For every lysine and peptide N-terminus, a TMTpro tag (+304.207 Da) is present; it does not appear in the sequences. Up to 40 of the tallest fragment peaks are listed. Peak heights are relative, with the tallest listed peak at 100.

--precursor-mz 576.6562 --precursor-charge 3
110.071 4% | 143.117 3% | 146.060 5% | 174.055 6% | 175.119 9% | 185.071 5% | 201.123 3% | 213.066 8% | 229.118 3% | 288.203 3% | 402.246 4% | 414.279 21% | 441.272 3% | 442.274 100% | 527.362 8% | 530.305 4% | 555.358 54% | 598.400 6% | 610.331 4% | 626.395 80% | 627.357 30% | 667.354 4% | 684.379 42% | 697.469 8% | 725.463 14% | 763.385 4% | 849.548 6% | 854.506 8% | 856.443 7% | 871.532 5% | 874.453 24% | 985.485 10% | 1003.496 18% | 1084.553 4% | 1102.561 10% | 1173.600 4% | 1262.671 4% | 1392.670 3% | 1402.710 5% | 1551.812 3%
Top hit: HLAVEW[Trp->Kynurenin]GPQNIR, highly likely, 90%
Formula: C71[13C]7H123N21[15N]2O21
Theoretical neutral mass: 1726.9439 Da
Error: +1.6 ppm
Explained intensity: 87%
Cleavages seen: 11 of 11
Measured neutral mass: 1726.947 Da
Annotation:
b(1)	442.274
b(3)	626.395
b(2)	555.358
y(6)	684.379
y(5)	627.357
y(7)	874.453
a(1)	414.279
y(8)	1003.496
b(4)	725.463
y(9)	1102.561
y(8)-H2O	985.485
y(1)	175.119
a(4)	697.469
a(2)	527.362
b(5)	854.506
a(3)	598.400
y(9)-H2O	1084.553
y(3)	402.246
Imm-H	110.071
y(10)	1173.600
y(5)-NH3	610.331
y(4)	530.305
y(6)-NH3	667.354
y(2)	288.203
internal-VE	229.118
internal-VE-CO	201.123

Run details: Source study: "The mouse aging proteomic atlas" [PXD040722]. The sample originates from Mus musculus. Sample conditions: strain: C57BL/6J; genotype: wild type; mixed in run: ages 6, 15, 24 and 30 months. Enzymatic digestion was performed using trypsin. Run on Orbitrap Fusion Lumos.